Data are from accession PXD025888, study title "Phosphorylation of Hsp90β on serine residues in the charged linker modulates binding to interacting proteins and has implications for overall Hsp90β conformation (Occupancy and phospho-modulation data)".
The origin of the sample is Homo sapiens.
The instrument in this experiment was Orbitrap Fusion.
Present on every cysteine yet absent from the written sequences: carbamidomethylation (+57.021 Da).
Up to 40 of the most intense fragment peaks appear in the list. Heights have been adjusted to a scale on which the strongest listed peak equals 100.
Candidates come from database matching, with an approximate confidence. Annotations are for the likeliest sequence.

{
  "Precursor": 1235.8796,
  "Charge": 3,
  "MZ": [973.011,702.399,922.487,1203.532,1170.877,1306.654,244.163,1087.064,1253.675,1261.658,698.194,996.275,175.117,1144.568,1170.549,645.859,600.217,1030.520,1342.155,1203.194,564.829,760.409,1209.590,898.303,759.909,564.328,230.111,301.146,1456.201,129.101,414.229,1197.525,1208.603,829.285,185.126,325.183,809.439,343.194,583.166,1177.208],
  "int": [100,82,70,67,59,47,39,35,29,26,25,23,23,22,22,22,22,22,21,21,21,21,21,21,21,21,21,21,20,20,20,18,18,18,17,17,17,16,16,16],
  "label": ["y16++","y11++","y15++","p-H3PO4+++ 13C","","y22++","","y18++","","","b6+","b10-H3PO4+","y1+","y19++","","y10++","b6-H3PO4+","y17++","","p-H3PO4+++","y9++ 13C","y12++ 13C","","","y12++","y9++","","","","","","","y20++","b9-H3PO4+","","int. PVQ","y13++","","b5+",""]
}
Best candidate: KGS[Phospho]DDDGGDS[Phospho]PVQDIDTPEVDLYQLQVNTLRR [secure]
Modifications: phosphorylation on S3 and phosphorylation on S10
Calculated mass: 3704.6244 Da
Share of listed intensity explained: 65%
Species: Homo sapiens